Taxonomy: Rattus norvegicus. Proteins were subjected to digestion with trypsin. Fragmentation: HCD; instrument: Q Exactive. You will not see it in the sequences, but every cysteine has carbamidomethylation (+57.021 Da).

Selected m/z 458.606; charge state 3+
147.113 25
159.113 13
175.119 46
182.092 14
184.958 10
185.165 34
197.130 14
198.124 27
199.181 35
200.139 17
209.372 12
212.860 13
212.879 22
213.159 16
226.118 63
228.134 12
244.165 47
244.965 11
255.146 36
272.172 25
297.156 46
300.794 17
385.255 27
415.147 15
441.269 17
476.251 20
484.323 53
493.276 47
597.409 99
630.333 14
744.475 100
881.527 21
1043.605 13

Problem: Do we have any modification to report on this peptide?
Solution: No, there is none to report.

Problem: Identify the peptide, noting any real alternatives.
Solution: PQAPVHFLVIPR
Estimated confidence: 99%

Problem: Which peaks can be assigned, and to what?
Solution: y1 (175.119), int LV-CO (185.165), a2 (198.124), int LV (213.159), b2 (226.118), y2-NH3 (255.146), y2 (272.172), b3 (297.156), y3 (385.255), y7++ (441.269), b5-NH3 (476.251), y4 (484.323), b5 (493.276), y5 (597.409), b6 (630.333), y6 (744.475), y7 (881.527)

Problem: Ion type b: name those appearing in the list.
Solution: b2, b3, b5 and b6.

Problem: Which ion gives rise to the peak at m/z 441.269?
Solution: m/z 441.269, ion y7++, the last 7 residues (HFLVIPR), charge 2+.